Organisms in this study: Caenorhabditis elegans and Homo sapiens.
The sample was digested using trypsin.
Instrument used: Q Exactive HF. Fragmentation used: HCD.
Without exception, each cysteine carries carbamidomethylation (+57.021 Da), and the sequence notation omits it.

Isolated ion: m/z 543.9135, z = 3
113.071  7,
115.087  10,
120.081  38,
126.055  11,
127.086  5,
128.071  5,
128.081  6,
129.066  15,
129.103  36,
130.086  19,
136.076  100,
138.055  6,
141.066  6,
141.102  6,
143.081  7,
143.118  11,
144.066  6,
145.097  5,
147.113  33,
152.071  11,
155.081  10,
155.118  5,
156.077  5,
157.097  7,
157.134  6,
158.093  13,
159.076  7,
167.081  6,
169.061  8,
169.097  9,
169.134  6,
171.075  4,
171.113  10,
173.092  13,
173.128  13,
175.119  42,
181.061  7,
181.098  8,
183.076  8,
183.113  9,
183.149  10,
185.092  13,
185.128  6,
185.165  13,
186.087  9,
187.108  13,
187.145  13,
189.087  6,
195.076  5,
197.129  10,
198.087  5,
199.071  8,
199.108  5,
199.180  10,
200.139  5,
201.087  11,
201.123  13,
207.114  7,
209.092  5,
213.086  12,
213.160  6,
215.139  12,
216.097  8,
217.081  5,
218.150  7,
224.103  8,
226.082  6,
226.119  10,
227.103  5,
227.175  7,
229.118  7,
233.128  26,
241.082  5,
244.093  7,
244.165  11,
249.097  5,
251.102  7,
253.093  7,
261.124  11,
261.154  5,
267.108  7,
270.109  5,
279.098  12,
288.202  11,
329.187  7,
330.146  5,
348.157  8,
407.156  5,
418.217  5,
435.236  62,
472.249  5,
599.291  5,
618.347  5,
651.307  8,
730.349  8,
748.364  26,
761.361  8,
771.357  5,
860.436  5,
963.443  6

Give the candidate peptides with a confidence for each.
#1 GAYDPYSQPTDPYR | 99%

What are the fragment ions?
mz,ion
129.066,b2
136.076,imm. Y
158.093,y1-NH3
175.119,y1
330.146,int PYS-H2O
348.157,int PYS
407.156,b4
435.236,y3
651.307,y5
730.349,y6-H2O
748.364,y6